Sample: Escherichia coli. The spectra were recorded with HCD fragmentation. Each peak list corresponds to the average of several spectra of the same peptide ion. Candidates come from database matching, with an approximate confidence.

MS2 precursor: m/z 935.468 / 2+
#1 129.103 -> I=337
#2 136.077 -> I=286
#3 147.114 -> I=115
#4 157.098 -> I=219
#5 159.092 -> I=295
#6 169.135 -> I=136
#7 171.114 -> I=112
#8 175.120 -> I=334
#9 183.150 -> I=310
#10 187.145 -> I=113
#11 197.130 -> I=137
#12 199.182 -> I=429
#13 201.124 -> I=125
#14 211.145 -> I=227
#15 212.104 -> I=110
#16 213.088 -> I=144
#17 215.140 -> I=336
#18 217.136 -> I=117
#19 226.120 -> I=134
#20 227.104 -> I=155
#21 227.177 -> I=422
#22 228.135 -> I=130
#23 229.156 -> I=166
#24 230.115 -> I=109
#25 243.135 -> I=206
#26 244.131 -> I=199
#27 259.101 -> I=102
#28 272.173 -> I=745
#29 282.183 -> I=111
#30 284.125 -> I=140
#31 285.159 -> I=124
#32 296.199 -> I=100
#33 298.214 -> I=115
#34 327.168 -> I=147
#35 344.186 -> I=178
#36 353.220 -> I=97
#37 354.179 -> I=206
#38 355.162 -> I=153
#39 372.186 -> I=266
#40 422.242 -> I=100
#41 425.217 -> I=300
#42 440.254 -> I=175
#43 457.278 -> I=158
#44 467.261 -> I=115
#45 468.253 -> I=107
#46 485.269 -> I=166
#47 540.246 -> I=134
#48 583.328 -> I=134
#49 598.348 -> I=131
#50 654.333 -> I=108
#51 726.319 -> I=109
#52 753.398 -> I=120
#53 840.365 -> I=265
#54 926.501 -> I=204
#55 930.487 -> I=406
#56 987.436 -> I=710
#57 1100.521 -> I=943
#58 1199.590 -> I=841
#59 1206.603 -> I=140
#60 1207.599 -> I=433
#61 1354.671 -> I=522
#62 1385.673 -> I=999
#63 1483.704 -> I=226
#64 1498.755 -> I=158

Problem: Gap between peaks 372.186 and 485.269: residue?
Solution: The gap equals 113.083 and corresponds to leucine or isoleucine (L/I), which has a residue mass of 113.084.

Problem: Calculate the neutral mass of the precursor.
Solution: Neutral mass = 2 × (m/z − 1.00728) = 1868.921 Da.

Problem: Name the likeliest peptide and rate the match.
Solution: {"LGNSLWVIFNWDSYR": 0.99}

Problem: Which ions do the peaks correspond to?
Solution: y1 at 175.120, y3 at 425.217, y4 at 540.246, y5 at 726.319, y6 at 840.365, y7 at 987.436, y8 at 1100.521, y9 at 1199.590, y10 at 1385.673, y11 at 1498.755, b2 at 171.114, b3 at 285.159, b4 at 372.186, b5 at 485.269, b4-H2O at 354.179, b4-NH3 at 355.162, b5-H2O at 467.261, b5-NH3 at 468.253, b6-NH3 at 654.333, b7-NH3 at 753.398, a5 at 457.278, internal-SL at 201.124, internal-GNS at 259.101, imm Y at 136.077, imm W at 159.092